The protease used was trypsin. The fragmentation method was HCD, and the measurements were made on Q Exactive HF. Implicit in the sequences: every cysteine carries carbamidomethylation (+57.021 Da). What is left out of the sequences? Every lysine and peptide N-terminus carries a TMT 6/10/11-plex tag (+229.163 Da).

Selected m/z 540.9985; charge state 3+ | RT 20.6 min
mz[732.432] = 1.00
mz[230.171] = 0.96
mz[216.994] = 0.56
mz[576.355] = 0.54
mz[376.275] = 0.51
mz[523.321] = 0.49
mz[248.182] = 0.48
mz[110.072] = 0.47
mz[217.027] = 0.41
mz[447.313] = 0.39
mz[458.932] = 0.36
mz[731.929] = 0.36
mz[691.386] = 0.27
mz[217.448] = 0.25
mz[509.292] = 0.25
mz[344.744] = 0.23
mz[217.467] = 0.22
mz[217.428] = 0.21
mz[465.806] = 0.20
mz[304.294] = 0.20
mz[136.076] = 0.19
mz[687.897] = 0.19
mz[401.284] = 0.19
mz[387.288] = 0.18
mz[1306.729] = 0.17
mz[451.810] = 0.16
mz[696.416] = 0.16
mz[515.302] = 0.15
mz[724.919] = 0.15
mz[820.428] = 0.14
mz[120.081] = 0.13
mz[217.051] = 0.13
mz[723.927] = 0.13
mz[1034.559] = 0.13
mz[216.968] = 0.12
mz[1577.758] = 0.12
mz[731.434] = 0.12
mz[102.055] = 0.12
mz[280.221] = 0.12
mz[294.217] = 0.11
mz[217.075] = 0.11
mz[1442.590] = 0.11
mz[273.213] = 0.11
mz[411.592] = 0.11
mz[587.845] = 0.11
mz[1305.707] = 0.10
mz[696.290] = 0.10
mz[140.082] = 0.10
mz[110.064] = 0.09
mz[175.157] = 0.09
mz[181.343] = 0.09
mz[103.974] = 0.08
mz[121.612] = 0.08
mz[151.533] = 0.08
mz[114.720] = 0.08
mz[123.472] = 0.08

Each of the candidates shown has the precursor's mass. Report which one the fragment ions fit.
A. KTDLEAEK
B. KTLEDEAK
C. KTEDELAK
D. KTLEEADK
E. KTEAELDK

B, sequence KTLEDEAK. Matched b and y ions: 6 for A, 12 for B, 6 for C, 8 for D and 4 for E.

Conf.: 0.99
Matched peaks:
y1: 376.275
y2: 447.313
y3: 576.355
y4: 691.386
y5: 820.428
y7: 1034.559
b1²⁺: 294.217
b2²⁺: 344.744
b3²⁺: 401.284
b4²⁺: 465.806
b5²⁺: 523.321
b6²⁺: 587.845
imm E: 102.055
cleaved tag: 230.171